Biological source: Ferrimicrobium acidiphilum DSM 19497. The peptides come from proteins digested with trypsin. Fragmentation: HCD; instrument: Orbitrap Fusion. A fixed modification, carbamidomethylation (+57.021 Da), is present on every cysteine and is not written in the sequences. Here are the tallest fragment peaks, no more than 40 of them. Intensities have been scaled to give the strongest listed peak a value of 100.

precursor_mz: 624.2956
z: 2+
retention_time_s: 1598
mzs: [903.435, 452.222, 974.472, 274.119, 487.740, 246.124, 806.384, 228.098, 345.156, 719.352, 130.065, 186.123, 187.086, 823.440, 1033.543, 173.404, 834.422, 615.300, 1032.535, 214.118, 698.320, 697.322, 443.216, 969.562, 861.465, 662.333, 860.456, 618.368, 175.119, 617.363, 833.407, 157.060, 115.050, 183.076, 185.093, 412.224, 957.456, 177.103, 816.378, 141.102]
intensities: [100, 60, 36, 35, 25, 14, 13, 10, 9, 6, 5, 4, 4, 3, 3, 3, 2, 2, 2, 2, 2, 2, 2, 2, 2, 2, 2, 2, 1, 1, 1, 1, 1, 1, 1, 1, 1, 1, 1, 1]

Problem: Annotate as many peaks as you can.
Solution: y1 = 175.119; y5 = 662.333; y6 = 719.352; y7 = 806.384; y8 = 903.435; y8^2+ = 452.222; y9 = 974.472; y9^2+ = 487.740; b2 = 274.119; b3 = 345.156; y8-H2O^2+ = 443.216; y9-NH3 = 957.456; a2 = 246.124; int(PS) = 185.093

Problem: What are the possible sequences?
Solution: SWAPSGCEVVR
Confidence: confident, 99%

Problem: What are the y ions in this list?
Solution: y1, y5, y6, y7, y8 and y9.

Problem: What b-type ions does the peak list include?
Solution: b2 and b3.

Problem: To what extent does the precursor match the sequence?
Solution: Expected m/z 624.2955; deviation +0.2 ppm.